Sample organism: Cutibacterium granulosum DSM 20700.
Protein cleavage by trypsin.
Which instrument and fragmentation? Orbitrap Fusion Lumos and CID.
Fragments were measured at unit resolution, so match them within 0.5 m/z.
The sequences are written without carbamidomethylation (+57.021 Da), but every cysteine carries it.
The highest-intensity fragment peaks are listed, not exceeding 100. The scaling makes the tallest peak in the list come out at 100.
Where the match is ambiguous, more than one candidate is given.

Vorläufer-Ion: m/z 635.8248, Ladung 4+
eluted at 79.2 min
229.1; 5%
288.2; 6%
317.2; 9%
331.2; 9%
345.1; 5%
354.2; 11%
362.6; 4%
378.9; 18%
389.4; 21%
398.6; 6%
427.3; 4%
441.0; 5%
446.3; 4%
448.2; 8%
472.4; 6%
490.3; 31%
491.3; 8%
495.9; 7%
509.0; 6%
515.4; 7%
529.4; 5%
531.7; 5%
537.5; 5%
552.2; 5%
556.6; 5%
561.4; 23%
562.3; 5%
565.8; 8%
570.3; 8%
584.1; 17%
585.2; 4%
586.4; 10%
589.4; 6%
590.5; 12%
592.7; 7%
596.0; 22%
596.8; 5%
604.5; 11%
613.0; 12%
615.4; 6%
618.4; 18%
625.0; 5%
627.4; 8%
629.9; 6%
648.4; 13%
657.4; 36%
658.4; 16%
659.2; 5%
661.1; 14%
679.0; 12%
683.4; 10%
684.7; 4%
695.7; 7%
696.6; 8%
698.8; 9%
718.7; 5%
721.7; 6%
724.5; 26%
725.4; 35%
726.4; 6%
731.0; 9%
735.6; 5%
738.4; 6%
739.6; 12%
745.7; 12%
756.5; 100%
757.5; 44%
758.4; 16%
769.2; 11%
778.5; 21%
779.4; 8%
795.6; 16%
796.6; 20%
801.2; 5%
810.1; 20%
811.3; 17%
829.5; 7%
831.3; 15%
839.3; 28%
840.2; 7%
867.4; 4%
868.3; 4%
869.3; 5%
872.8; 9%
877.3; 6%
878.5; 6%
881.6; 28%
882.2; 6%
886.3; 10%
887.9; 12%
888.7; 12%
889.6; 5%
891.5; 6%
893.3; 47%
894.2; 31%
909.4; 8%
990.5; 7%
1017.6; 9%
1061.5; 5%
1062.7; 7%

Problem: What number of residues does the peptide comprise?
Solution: 23 residues long.

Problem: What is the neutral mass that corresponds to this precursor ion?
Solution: Subtract 1.00728 from the m/z and multiply the result by 4: 2539.270 Da.

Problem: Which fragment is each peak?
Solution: 288.2 y2; 389.4 y3; 472.4 y4-18; 490.3 y4; 491.3 y4+i; 561.4 y5; 562.3 y5+i; 586.4 b5; 657.4 b6; 658.4 b6+i; 679.0 b13^2 or y12^2; 724.5 y6; 735.6 y13^2; 738.4 b7-18; 756.5 b7; 757.5 b7+i; 778.5 y7-17; 779.4 y7-17+i; 795.6 y7; 893.3 y16^2

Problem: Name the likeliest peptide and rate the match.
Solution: {"TQLQDAVPMSLGDEFIAYATTLR": "very strong, 99%"}

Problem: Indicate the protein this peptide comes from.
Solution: Aspartate ammonia-lyase (aspA, U1EXG3), residues 101 to 123.

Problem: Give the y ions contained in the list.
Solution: y2, y3, y4, y5, y6, y7, y13 and y16.